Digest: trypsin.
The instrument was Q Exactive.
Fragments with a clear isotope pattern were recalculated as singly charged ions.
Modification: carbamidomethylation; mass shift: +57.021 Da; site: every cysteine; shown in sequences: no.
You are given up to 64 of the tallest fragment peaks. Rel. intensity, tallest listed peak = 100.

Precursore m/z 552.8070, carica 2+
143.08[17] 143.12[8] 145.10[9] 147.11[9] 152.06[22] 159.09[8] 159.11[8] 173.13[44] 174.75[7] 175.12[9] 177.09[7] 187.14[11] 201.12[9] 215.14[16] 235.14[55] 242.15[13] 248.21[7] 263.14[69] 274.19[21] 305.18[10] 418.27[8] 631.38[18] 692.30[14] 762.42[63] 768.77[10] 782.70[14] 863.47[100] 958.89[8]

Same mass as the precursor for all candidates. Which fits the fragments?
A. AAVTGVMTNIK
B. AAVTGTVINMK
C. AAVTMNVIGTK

C = AAVTMNVIGTK. Totals of matched b and y ions: 5 for A, 5 for B and 8 for C.

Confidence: confident, 99%
Annotated peaks:
143.08 → b2
147.11 → y1
173.13 → internal-VT-CO
201.12 → internal-VT
242.15 → b3
305.18 → y3
418.27 → y4
631.38 → y6
762.42 → y7
863.47 → y8